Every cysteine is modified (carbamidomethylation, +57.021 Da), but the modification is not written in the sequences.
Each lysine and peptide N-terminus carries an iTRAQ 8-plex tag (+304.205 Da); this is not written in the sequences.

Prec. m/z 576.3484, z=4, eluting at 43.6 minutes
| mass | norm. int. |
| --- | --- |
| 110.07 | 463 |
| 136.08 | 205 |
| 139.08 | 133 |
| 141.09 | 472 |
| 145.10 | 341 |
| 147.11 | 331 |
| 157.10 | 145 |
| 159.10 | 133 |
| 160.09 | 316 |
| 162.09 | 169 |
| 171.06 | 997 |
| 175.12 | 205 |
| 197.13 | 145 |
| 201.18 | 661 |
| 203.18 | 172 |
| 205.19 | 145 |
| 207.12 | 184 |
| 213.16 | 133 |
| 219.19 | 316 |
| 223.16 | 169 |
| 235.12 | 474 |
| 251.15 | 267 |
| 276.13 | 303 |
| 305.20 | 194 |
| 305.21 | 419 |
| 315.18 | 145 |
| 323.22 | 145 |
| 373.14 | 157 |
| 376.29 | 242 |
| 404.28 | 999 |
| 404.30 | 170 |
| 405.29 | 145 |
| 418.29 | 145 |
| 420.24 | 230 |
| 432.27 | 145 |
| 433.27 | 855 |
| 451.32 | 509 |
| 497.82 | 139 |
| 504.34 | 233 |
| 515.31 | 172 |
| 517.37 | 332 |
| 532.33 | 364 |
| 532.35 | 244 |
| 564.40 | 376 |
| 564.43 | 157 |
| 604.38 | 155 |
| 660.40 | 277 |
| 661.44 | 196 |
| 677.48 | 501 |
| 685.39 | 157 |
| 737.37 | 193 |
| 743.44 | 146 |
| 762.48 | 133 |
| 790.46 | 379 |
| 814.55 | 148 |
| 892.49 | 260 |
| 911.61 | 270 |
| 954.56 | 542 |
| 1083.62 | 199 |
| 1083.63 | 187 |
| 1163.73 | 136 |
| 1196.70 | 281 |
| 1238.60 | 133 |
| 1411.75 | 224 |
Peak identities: 110.07 is imm(H) | 305.21 is tag ion | 376.29 is a1 | 404.28 is b1 | 451.32 is y1 | 517.37 is b2 | 564.40 is y2 | 677.48 is y3 | 790.46 is b5 | 814.55 is y4 | 911.61 is y5
Top hit: VLSGEFQIVNPHLLK
Certainty: almost certain
Formula: C93[13C]14H176N26[15N]2O27
Theoretical neutral mass: 2301.3670 Da
Error: -1.1 ppm
Bond coverage: 8 of 14
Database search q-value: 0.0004
Organism: Mus musculus
Observed mass: 2301.364 Da
Residues whose order the peaks leave open: S3-E5, F6-N10

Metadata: Derived from Mus musculus. Recorded for this sample: material: cultured fibroblast cells; time: 24 h treatment; medium: DMEM with 10% fetal bovine serum; mixed in run: normal NIH-3T3 and Ras-transformed NIH-3T3 cells treated with vehicle (DMSO), geldanamycin, PU-H71 or pochoxime A. The peptides come from proteins digested with trypsin. The instrument was TripleTOF 5600.